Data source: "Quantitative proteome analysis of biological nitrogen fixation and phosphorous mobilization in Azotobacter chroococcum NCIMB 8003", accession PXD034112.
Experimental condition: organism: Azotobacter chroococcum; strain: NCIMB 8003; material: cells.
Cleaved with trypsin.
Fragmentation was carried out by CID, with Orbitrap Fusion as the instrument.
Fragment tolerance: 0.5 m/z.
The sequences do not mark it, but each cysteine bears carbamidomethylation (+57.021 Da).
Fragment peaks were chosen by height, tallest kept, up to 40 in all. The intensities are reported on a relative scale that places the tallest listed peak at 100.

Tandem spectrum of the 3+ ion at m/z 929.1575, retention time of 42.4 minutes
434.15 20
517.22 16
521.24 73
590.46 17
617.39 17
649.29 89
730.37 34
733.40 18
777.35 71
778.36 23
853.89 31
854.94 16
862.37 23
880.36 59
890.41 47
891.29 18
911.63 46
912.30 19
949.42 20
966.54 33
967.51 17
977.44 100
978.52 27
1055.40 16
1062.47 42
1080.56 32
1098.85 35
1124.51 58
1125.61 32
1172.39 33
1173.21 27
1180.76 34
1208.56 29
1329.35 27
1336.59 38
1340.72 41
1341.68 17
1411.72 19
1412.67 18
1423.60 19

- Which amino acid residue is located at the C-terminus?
  It is lysine (K).

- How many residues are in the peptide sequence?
  25 residues.

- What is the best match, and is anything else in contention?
  * KSQVFSTADDNQNAVTIHVLQGERK	very high, 99%

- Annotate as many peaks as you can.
  * 590.46 = b5
* 617.39 = y5
* 730.37 = y6
* 733.40 = y13++
* 853.89 = b16++ or y15++
* 911.63 = y16++
* 949.42 = y8-NH3
* 966.54 = y8
* 967.51 = y8 M+1
* 1055.40 = y19++
* 1098.85 = y20++
* 1172.39 = y21++
* 1180.76 = y10
* 1329.35 = y24++

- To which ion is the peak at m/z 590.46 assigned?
  The signal at m/z 590.46 corresponds to b5, namely the first 5 residues (KSQVF), charge 1+.

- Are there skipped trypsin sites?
  Missed cleavage count: 2; located after K1 and R24.

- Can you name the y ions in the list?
  y5, y6, y8, y10, y13, y16, y19, y20, y21 and y24.

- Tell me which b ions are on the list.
  b5.